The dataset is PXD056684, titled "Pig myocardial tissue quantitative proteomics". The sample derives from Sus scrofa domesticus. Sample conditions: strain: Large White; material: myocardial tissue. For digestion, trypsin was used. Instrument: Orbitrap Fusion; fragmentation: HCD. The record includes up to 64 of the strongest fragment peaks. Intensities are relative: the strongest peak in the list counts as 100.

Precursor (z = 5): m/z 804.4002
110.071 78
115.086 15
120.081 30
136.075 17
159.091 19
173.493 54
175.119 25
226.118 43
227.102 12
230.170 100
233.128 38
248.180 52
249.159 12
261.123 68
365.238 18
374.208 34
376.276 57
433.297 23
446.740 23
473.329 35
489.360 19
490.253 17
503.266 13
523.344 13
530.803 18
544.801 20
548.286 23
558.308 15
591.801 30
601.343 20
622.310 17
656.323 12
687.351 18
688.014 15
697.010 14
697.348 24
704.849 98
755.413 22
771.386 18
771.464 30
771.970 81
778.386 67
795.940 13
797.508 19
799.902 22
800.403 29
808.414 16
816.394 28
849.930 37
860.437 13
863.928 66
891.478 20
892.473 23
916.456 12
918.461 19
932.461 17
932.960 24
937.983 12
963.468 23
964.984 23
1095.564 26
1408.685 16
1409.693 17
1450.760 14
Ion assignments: 376.28 = y1 | 489.36 = y2 | 490.25 = y10(3+) | 558.31 = b4 | 1409.69 = y21-H2O(2+) | 136.08 = imm Y | 230.17 = cleaved tag
Peptide call: [TMT6plex]-GAAEPDLDPSPGK[TMT6plex]PEMAESDPGERNYDNMLK[TMT6plex] - tentative